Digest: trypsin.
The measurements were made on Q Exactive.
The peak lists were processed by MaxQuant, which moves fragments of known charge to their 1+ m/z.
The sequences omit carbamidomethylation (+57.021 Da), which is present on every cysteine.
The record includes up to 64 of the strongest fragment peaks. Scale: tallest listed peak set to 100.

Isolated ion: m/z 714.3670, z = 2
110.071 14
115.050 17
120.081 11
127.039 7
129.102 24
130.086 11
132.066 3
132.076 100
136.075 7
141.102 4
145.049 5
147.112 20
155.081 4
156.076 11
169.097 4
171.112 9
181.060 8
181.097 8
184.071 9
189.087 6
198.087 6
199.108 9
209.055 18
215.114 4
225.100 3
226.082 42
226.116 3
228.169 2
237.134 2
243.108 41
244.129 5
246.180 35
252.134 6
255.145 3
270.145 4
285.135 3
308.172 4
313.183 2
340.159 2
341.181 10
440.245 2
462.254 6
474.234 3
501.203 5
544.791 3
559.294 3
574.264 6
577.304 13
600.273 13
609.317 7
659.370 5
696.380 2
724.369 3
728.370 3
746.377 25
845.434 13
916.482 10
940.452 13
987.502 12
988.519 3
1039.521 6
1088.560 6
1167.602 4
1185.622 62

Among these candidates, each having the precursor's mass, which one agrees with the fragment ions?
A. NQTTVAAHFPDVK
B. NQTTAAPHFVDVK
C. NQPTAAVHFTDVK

Answer: C, NQPTAAVHFTDVK.

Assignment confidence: confident
Peak identities: y1 +K at 147.112, y2 +V at 246.180, y4 +TD at 462.254, y5 +F at 609.317, y6 +H at 746.377, y8 +AV at 916.482, y10 +TA at 1088.560, y10++ at 544.791, y11 +P at 1185.622, b2 +NQ at 243.108, b3 +P at 340.159, y1-H2O at 129.102, y1-NH3 at 130.086, y2-H2O at 228.169, y6-H2O at 728.370, y11-H2O at 1167.602, b2-H2O at 225.100, b2-NH3 at 226.082, a2 at 215.114, int AV at 171.112, int PT-H2O at 181.097, int PT at 199.108, int QP at 226.116, int VH at 237.134, int TAA at 244.129, int PTA-H2O at 252.134, int PTA at 270.145, int HF at 285.135, int AVH at 308.172, int PTAA at 341.181, int PTAAV at 440.245, int HFTD at 501.203, int PTAAVH at 577.304, imm(H) at 110.071, imm(F) at 120.081